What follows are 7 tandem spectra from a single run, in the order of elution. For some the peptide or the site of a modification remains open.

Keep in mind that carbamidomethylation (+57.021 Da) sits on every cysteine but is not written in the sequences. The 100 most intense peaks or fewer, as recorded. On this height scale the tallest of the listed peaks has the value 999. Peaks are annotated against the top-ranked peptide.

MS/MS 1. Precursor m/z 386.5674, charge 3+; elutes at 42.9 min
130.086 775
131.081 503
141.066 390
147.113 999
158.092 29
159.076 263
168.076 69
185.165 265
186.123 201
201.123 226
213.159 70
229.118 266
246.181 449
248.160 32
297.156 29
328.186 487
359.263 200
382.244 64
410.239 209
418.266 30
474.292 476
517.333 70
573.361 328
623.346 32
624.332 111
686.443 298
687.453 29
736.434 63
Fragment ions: y1 147.113 | y2 246.181 | y3 359.263 | y4 474.292 | y5 573.361 | y6 686.443 | b2 159.076 | y1-NH3 130.086 | b2-H2O 141.066 | a2 131.081 | int(IV-CO) 185.165 | int(GK) 186.123 | int(DL-CO) 201.123 | int(IV) 213.159 | int(DL) 229.118 | int(IVD) 328.186
Proposed peptides:
1) GTQGKIVDLVK, probability 99%
Modified residues: none
Share of listed intensity explained: 89%
Bonds covered: 7 of 10

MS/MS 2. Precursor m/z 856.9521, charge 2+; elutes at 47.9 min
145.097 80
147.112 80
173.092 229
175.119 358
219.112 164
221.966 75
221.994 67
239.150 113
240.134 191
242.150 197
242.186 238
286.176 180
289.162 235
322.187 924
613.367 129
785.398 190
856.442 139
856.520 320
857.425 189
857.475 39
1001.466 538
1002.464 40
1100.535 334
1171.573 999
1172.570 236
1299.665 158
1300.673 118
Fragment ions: y1 175.119 | y2 322.187 | y6 785.398 | y8 1001.466 | y9 1100.535 | y10 1171.573 | y11 1299.665 | b2 173.092 | b3 286.176 | b6 613.367 | a2 145.097 | int(IQ) 242.150 | y8 iso1 1002.464 | y10 iso1 1172.570 | y11 iso1 1300.673
Proposed peptides:
1) TAIQKAVSEGYKDFR, probability 99%
Modified residues: none
Share of listed intensity explained: 72%
Bonds covered: 9 of 14

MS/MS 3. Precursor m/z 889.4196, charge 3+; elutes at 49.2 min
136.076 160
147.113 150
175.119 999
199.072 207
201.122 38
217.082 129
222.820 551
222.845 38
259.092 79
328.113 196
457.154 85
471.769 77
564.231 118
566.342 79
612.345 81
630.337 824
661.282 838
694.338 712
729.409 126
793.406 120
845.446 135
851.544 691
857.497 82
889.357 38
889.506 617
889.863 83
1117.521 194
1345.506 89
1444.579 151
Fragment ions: y1 175.119 | y5 694.338 | y6 793.406 | b2 217.082 | b11 1345.506 | b12 1444.579 | y5-CH4SO 630.337 | y6-CH4SO 729.409 | y7-CH4SO 857.497 | b2-H2O 199.072 | b3-H2O 328.113 | b4-H2O 457.154
Proposed peptides:
1) DTEEEDFHVDQVTTVKVPM[Oxidation]M[Oxidation]KR, probability 90%
Modified residues: oxidation on M19 and oxidation on M20
Share of listed intensity explained: 48%
Bonds covered: 6 of 21

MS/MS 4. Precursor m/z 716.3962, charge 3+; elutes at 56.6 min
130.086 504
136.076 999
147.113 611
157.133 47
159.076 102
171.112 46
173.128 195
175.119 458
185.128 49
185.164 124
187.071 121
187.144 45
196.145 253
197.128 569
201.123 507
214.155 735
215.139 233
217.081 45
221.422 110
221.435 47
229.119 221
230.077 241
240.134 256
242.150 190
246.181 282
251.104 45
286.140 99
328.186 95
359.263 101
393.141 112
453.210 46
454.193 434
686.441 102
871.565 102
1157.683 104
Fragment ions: y1 147.113 | y2 246.181 | y3 359.263 | y6 686.441 | y8 871.565 | y11 1157.683 | b2 242.150 | y1-NH3 130.086 | b4-H2O 453.210 | b4-NH3 454.193 | a2 214.155 | int(GT) 159.076 | int(VE-CO) 201.123 | int(VE) 229.119 | int(ND) 230.077 | int(IVD) 328.186 | int(NDY) 393.141 | Imm-Y 136.076
Proposed peptides:
1) QINDYVEKGTQGKIVDLVK, probability 90%
Modified residues: none
Share of listed intensity explained: 67%
Bonds covered: 7 of 18

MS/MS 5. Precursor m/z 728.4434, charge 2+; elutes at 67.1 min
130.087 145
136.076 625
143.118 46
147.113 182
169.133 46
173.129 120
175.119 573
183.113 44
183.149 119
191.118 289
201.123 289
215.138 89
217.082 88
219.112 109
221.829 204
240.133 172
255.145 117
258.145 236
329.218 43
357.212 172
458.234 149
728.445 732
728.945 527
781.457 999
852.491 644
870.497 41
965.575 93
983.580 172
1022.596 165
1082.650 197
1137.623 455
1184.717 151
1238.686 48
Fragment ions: y1 175.119 | b2 201.123 | b3 258.145 | b4 357.212 | b11 1184.717 | y2-NH3 255.145 | y7-NH3 870.497 | y9-NH3 1082.650 | b2-H2O 183.113 | b3-H2O 240.133 | a2 173.129 | a4 329.218 | prec 2+ 728.445 | prec 2+ iso1 728.945
Proposed peptides:
1) VTGVVLFRQLAPR, probability 90%
Modified residues: none
Share of listed intensity explained: 42%
Bonds covered: 5 of 12

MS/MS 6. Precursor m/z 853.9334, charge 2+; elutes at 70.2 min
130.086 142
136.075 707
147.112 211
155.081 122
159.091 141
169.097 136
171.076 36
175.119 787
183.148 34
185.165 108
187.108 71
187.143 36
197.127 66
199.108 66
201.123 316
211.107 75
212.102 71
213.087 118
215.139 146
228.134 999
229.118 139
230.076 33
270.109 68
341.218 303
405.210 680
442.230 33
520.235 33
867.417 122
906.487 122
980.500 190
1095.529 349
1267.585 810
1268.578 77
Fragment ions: -
Proposed peptides: no peptide assigned

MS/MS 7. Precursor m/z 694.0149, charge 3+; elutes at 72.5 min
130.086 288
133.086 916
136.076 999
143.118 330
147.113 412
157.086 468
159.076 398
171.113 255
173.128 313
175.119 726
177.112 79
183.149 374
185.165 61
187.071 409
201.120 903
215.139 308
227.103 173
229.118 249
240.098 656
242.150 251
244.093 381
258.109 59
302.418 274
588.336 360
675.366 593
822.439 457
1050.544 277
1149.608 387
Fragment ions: y1 147.113 | y5 588.336 | y6 675.366 | y7 822.439 | y9 1050.544 | y10 1149.608 | b2 258.109 | y1-NH3 130.086 | b2-H2O 240.098
Proposed peptides:
1) EQLQDM[Oxidation]GLVDLFSPEKSK, probability 90%
Modified residues: oxidation on M6
Share of listed intensity explained: 31%
Bonds covered: 7 of 17

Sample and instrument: Source organism: Homo sapiens. Recorded for this sample: material: archaeological dental calculus. Proteins were subjected to digestion with trypsin. The experiment used Q Exactive as its mass spectrometer.